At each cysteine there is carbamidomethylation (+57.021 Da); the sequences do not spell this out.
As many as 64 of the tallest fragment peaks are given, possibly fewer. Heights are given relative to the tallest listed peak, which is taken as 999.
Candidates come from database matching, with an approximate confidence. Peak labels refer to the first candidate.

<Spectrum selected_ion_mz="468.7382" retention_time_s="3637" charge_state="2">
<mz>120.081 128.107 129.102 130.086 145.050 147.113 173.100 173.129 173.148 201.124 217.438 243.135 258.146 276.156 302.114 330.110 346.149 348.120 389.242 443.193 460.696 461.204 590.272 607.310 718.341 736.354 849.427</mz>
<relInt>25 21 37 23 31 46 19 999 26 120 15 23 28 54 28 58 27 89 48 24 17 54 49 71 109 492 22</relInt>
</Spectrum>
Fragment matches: {"147.113": "y(1)", "276.156": "y(2)", "389.242": "y(3)", "607.310": "y(4)", "736.354": "y(5)", "201.124": "b(2)", "129.102": "y(1)-H2O", "130.086": "y(1)-NH3", "258.146": "y(2)-H2O", "718.341": "y(5)-H2O", "173.129": "a(2)", "243.135": "IE internal", "330.110": "EW[Dioxidation]-H2O internal", "348.120": "EW[Dioxidation] internal", "443.193": "IEW[Dioxidation]-H2O internal", "461.204": "IEW[Dioxidation] internal"}
Interpretation: SIEW[Dioxidation]LEK [probable]
Molecular formula: C42H65N9O15; Precursor mass error: +2.0 ppm; Matched intensity: 89%; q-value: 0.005; Observed mass: 935.462 Da; Order not shown by the fragments: S1-I2

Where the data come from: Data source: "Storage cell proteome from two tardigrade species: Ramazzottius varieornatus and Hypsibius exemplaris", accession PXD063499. The study covers Ramazzottius varieornatus and Hypsibius exemplaris. The sample: material: storage cells; treatment: starved 48 h. The digestion used trypsin. The fragmentation method was HCD, and the measurements were made on Orbitrap Exploris 480.